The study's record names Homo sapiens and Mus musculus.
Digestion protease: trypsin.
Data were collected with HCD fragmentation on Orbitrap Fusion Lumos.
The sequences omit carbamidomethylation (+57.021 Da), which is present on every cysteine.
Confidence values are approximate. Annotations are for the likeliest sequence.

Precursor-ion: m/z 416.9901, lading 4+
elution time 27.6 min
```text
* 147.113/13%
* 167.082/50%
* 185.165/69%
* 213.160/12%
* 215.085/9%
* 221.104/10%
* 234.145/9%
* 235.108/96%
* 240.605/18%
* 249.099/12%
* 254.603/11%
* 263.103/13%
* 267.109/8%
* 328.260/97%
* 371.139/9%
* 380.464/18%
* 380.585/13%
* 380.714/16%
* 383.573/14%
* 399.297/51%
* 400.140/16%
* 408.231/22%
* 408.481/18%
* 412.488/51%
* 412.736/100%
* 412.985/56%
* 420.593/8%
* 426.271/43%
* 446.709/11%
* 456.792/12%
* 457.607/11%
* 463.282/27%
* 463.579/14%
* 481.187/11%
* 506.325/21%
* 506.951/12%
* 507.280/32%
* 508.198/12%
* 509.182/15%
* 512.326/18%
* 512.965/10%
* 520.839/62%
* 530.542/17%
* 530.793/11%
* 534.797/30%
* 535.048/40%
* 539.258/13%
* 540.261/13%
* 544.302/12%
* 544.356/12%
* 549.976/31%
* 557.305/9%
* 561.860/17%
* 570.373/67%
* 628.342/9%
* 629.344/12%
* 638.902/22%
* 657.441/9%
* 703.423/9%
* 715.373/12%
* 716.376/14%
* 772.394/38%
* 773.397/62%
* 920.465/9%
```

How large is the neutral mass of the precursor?
Result 1663.931 Da; calc: (m/z − 1.00728) × 4.

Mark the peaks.
147.113 y1+ +K, 544.356 y4+ +QRL, 657.441 y5+ +L, 520.839 y8++ +QRV, 570.373 y9++ +V, 380.585 y9+++, 638.902 y10++ +H, 426.271 y10+++, 703.423 y11++ +E, 512.965 y12+++ +M, 506.951 b12+++, 512.326 y8-NH3++, 561.860 y9-NH3++, 371.139 b3-H2O+, 508.198 b4-H2O+, 509.182 b4-NH3+, 254.603 b4-H2O++, 446.709 b7-NH3++, 412.488 parent-H2O++++, 412.736 parent-NH3++++, 412.985 parent-NH3++++ 13C

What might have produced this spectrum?
1) QMEHVQRVLQRLK, probability 99%

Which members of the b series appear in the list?
b12.